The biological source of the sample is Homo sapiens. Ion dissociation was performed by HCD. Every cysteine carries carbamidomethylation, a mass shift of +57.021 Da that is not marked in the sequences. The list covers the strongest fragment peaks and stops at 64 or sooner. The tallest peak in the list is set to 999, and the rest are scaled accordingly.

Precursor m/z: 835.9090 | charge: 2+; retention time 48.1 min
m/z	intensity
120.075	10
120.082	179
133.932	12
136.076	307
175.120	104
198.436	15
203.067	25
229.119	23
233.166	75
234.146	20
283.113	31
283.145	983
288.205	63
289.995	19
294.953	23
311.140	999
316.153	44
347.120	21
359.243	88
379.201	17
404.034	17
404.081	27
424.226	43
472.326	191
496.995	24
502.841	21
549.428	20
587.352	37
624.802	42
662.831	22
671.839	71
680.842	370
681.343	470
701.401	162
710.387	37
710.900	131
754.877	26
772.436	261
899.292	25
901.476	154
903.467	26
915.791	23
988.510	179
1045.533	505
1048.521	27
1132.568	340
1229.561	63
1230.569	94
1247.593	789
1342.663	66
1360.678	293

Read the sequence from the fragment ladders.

Given a precursor m/z of 835.9090 and a charge of 2+, the neutral mass equals 1669.803 Da.

y series | from C-terminus | start H2O + H+ (19.018):
y1 175.120: +156.102 = R
y2 288.205: +113.085 = L/I
y3 359.243: +71.038 = A
y4 472.326: +113.083 = L/I
y5 587.352: +115.026 = D
y6 701.401: +114.049 = N
y7 772.436: +71.035 = A
y8 901.476: +129.040 = E
y9 988.510: +87.034 = S
y10 1045.533: +57.023 = G
y11 1132.568: +87.035 = S
y12 1247.593: +115.025 = perhaps D
y13 1360.678: +113.085 = L/I
From the end of the y ladder to the whole peptide (MH+): 310.13 = a gap that fits F + Y (order open)

b ladder (N-terminus first), start = proton (1.007):
b2 311.140: +310.133 = a gap that fits F + Y (order open)
b3 424.226: +113.086 = L/I

From these steps alone: <gap 310.133>L<gap 115.025>SGSEANDLALR. L = Leu or Ile.

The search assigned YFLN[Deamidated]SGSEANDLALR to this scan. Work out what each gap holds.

310.133 = YF (calculated 310.132)
115.025 = N[Deamidated] (calculated 115.027)
The whole peptide comes to 1669.795 Da, against 1669.803 measured.

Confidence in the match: high
Explained peaks: 120.082 -> immonium F; 136.076 -> immonium Y; 175.120 -> y1; 203.067 -> internal N[Deamidated]S; 229.119 -> internal LN[Deamidated]; 283.145 -> a2; 288.205 -> y2; 311.140 -> b2; 316.153 -> internal LN[Deamidated]S; 347.120 -> internal N[Deamidated]SGS; 359.243 -> y3; 424.226 -> b3; 472.326 -> y4; 587.352 -> y5; 671.839 -> y13-H2O 2+; 680.842 -> y13 2+; 681.343 -> y13 2+ isotope; 701.401 -> y6; 772.436 -> y7; 901.476 -> y8; 988.510 -> y9; 1045.533 -> y10; 1132.568 -> y11; 1230.569 -> y12-NH3; 1247.593 -> y12; 1342.663 -> y13-H2O; 1360.678 -> y13